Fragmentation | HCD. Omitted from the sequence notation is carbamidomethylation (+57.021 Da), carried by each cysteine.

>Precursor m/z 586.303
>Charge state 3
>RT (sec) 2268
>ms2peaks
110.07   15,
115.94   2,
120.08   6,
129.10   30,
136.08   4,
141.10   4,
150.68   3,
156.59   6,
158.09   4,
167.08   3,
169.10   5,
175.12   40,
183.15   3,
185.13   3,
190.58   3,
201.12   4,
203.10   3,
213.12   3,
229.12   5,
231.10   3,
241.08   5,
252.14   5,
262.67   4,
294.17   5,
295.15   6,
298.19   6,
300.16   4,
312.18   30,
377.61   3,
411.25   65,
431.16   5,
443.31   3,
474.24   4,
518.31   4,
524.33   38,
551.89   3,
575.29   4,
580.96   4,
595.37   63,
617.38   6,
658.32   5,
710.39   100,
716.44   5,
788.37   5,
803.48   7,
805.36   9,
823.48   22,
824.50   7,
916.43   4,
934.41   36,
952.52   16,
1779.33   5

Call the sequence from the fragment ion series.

Precursor m/z 586.303, charge 3+, neutral mass 1755.887 Da.

Stepping through the y ions from the C-terminus, beginning from water plus a proton (19.018):
y1 175.12: +156.10 = R
y2 312.18: +137.06 = H
y3 411.25: +99.07 = V
y4 524.33: +113.08 = L/I
y5 595.37: +71.04 = A
y6 710.39: +115.02 = D
y7 823.48: +113.09 = L/I
y8 952.52: +129.04 = E
From the last y ion to the intact peptide (MH+): 804.37 = a stretch that the mass alone does not identify

b-ion series, N-terminus onward, starting at 1.007 (a proton):
b 474.24: +473.23 = a stretch that the mass alone does not identify
b 575.29: +101.05 = T
b 934.41: +359.12 = a stretch that the mass alone does not identify

Joining the ladders at b 575.29 and y 952.52: 230.09 = a mass that would fit E + T, or M + V

Partial sequence: (473.23 Da)T(230.09 Da)ELDALVHR. Leu and Ile weigh the same, so both are written L.

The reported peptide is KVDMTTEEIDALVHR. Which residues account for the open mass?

Gap 473.23 -> KVDM (473.231)
Gap 230.09 -> TE (230.090)
Peptide mass: 1755.883 Da (calculated).

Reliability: 99%
Peak assignments:
710.39 → y6
411.25 → y3
595.37 → y5
175.12 → y1
524.33 → y4
934.41 → b8
312.18 → y2
823.48 → y7
952.52 → y8
110.07 → imm(H)
295.15 → y2-NH3
156.59 → y2^2
298.19 → y5^2
229.12 → int ID
294.17 → y2-H2O
658.32 → b6-H2O
201.12 → int ID-CO
300.16 → int IDA
474.24 → b4
158.09 → y1-NH3
575.29 → b5
262.67 → y4^2
203.10 → int TT
231.10 → int TE
185.13 → int AL